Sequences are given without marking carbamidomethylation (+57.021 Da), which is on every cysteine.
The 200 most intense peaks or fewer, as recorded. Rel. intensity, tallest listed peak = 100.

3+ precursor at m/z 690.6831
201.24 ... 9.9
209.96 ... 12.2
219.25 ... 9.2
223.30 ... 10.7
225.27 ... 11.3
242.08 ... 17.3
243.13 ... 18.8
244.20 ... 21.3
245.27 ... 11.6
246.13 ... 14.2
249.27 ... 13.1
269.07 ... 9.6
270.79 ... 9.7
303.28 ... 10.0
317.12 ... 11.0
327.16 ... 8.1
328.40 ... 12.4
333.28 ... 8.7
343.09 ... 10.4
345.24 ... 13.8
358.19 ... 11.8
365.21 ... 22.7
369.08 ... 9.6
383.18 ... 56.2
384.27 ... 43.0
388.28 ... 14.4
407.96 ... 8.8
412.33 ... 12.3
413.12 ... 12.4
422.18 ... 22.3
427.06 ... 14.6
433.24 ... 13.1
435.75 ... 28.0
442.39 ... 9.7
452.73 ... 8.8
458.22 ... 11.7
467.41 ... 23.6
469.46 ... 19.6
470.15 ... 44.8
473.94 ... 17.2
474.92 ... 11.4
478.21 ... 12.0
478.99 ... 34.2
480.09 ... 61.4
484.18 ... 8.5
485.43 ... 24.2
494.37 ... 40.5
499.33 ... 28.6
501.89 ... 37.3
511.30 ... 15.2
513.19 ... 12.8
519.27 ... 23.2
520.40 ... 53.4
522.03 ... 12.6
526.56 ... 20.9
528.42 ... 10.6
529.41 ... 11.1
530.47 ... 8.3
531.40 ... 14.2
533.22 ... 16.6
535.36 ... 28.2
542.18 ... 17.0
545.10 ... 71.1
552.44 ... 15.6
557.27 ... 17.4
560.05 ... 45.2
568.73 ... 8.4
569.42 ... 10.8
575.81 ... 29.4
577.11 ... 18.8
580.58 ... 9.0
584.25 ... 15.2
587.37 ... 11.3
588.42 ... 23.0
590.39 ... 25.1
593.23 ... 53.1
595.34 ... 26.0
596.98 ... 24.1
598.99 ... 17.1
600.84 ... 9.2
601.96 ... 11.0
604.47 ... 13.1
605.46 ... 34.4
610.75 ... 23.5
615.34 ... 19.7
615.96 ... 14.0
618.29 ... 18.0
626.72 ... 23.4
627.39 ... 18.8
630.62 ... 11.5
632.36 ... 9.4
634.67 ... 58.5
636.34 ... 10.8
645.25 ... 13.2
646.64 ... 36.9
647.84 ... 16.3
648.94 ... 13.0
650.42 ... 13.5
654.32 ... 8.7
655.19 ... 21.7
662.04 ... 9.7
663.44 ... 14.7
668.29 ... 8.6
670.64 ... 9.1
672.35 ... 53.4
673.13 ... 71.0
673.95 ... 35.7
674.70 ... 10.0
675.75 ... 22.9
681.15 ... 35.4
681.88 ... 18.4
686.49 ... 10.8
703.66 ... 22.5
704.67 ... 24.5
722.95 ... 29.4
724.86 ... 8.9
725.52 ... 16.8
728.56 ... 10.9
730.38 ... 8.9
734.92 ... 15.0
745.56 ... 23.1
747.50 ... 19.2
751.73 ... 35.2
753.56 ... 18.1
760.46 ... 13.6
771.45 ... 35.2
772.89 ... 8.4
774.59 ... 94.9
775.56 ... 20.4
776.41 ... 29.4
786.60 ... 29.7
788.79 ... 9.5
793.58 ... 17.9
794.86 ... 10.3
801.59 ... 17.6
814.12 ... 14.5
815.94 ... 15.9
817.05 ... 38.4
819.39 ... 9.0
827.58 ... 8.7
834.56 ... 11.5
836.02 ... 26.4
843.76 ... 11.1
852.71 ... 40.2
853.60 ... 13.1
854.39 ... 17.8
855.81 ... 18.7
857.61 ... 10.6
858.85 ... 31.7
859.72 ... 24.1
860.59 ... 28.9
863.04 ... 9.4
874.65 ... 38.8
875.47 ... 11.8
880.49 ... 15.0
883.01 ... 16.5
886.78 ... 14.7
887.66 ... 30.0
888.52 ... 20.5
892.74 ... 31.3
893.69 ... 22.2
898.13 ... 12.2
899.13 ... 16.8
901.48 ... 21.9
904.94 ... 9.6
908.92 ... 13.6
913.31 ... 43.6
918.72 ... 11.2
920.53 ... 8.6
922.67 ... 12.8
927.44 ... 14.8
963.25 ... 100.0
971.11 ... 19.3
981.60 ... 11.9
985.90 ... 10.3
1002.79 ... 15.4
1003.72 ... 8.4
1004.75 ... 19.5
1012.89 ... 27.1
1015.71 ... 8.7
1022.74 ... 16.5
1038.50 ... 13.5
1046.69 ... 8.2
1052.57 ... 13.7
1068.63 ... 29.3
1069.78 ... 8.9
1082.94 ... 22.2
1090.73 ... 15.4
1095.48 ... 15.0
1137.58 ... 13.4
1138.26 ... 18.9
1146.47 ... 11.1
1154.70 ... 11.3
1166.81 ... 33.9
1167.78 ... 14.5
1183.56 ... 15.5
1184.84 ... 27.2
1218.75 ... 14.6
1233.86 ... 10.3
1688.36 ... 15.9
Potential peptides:
  DNRFAVALDSEQNNIHVK | 0.99
Precursor mass error: -0.7 ppm; Bond coverage: 8 of 17; Protein match: Transcription elongation factor SPT5 (SUPT5H, O00267); Residues the ladder does not order: D1-A5, V6-A7, Q12-I15, V17-K18
Ion assignments: 383.18: y3+, 501.89: b9++, 604.47: b5+, 774.59: b7+, 775.56: b7+ isotope, 852.71: y7+, 853.60: y7+ isotope, 887.66: b8+, 888.52: b8+ isotope, 913.31: b16++, 981.60: y8+, 1002.79: b9+, 1003.72: b9+ isotope, 1068.63: y9+, 1069.78: y9+ isotope, 1218.75: b11+

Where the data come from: The sample was taken from Homo sapiens. Affinity purification from nucleosome/chromatin fractions of HEK293T cells expressing tagged constructs; LC-MS/MS on LTQ Orbitrap Elite or Orbitrap Fusion with CID fragmentation. Sample details: strain: HEK293T; material: nucleosome/chromatin fraction; extract: affinity purification. Enzyme: trypsin. The fragment scans are low resolution (about ±0.5 m/z).